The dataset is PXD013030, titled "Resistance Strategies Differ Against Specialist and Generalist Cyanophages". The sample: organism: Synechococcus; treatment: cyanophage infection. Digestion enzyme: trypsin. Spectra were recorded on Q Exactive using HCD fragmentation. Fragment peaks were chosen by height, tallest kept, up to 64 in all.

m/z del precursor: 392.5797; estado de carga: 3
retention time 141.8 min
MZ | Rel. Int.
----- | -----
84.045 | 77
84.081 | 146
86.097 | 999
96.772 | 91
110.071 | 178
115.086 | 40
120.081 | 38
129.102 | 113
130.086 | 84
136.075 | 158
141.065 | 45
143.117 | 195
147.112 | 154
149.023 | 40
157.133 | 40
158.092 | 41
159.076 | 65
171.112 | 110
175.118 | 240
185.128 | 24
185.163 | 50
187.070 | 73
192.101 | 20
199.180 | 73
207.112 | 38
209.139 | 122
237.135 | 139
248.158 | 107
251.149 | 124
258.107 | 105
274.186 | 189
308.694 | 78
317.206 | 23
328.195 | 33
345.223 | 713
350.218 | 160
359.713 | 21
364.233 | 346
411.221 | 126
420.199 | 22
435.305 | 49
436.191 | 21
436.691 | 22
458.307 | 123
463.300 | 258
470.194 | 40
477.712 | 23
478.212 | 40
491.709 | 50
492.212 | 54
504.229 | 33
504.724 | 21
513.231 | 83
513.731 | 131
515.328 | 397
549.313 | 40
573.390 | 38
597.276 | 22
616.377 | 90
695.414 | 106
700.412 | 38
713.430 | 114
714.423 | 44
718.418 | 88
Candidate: IVHLPTGLAVR
Confidence: 0.99
Intensity explained: 66%
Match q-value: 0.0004
Order not shown by the fragments: I1-H3
What each peak is:
175.12: y1 +R
274.19: y2 +V
345.22: y3 +A
458.31: y4 +L
515.33: y5 +G
616.38: y6 +T
308.69: y6++
713.43: y7 +P
350.22: b3 +IVH
463.30: b4 +L
718.42: b7 +PTG
359.71: b7++
158.09: y1-NH3
328.20: y3-NH3
695.41: y7-H2O
700.41: b7-H2O
185.16: a2
435.31: a4
141.07: TG-H2O internal
143.12: GL-CO internal
157.13: LA-CO internal
159.08: TG internal
171.11: GL internal
185.13: LA internal
209.14: VH-CO internal
237.14: VH internal
251.15: HL internal
86.10: Imm-L/I
110.07: Imm-H